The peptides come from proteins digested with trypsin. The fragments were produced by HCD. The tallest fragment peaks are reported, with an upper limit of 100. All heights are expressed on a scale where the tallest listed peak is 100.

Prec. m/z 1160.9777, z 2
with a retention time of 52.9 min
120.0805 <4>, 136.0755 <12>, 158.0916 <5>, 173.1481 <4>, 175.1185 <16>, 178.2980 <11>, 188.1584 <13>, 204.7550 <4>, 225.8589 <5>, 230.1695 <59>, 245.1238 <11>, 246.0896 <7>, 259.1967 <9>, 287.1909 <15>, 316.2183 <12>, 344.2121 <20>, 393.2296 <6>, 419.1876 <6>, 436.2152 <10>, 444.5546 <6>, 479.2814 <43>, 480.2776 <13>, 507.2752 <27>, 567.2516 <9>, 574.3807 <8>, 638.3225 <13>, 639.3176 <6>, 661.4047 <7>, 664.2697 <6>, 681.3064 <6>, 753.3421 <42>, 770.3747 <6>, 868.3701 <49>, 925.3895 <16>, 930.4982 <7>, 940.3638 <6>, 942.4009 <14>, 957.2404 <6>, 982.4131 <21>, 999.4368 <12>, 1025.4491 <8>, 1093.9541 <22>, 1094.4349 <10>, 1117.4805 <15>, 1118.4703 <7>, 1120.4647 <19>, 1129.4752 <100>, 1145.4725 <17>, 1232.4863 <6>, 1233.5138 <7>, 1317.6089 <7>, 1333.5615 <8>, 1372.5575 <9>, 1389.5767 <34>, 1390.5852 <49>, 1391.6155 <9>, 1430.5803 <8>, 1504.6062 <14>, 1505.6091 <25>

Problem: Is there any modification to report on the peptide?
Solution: Yes. Mods: a TMT 6/10/11-plex tag on the N-terminus and oxidation on M11.

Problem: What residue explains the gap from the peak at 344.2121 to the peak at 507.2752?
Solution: A difference of 163.0631 is observed; it matches tyrosine (Y), residue mass 163.0633.

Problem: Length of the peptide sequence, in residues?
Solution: The peptide has 19 residues.

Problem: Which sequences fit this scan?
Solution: (tmt)-GGYMDDGGYSM(ox)NFNMSSSR (99%)

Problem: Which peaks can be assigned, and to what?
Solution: [(230.1695, "tag ion"), (1390.5852, "y13-CH4SO isotope"), (868.3701, "b6"), (479.2814, "a3"), (753.3421, "b5"), (1389.5767, "y13-CH4SO"), (507.2752, "b3"), (1505.6091, "y14-CH4SO isotope"), (982.4131, "b8"), (344.2121, "b2"), (1145.4725, "b9"), (175.1185, "y1"), (925.3895, "b7"), (1117.4805, "a9"), (287.1909, "b1"), (1504.6062, "y14-CH4SO"), (942.4009, "y8"), (638.3225, "b4"), (316.2183, "a2"), (136.0755, "imm. Y"), (245.1238, "y2-NH3"), (436.2152, "y4"), (567.2516, "y5"), (259.1967, "a1"), (1025.4491, "y9-CH4SO"), (246.0896, "NM internal"), (419.1876, "y4-NH3"), (664.2697, "y6-NH3"), (158.0916, "y1-NH3"), (120.0805, "imm. F")]

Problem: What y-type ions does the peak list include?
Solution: y1, y4, y5 and y8.

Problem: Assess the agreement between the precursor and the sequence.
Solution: Error +0.5 ppm vs. calculated m/z 1160.9772.

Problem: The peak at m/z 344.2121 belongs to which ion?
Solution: That peak, m/z 344.2121, is b2: the first 2 residues (GG), charge 1+.

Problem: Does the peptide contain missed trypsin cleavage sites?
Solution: None present.